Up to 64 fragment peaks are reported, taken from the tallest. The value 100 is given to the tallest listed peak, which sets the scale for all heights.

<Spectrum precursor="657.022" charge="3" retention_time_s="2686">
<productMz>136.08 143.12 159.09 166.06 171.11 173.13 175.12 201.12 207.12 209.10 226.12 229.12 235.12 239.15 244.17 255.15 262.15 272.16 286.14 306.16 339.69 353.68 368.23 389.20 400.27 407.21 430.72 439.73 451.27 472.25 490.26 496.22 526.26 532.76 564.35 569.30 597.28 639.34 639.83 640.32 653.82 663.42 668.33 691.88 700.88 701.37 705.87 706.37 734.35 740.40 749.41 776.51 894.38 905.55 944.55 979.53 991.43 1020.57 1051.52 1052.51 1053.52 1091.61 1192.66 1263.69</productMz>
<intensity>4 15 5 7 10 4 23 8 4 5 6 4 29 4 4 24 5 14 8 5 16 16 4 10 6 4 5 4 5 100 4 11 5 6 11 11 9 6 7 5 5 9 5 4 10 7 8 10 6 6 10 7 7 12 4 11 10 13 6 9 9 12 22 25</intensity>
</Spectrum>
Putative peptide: VRTDPHATADELVLLYR
ID confidence: very high, 99%
Other candidates: none in contention
PTMs: none; Formula: C87H141N25O27; Share of listed intensity explained: 61%; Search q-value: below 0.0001; From protein: Type III pantothenate kinase (coaX, Q0RB90); Organism: Frankia alni
Peaks accounted for: immonium Y = 136.08, y1 = 175.12, int. PH-CO = 207.12, int. HA = 209.10, int. PH = 235.12, b2-NH3 = 239.15, int. PHA = 306.16, b6++ = 353.68, b7++ = 389.20, int. PHAT = 407.21, b8-H2O++ = 430.72, b8++ = 439.73, y3 = 451.27, b4 = 472.25, b10++ = 532.76, y4 = 564.35, b5 = 569.30, b11++ = 597.28, b12++ = 653.82, y5 = 663.42, y12-H2O++ = 691.88, y12++ = 700.88, b6 = 706.37, y13-H2O++ = 740.40, y13++ = 749.41, y6 = 776.51, y7 = 905.55, y8 = 1020.57, y9 = 1091.61, y10 = 1192.66, y11 = 1263.69

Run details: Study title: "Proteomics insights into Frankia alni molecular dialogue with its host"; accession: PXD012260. Origin (species): Frankia alni ACN14a. Recorded for this sample: strain: ACN14a. Proteolytic enzyme: trypsin. Data acquired on Q Exactive.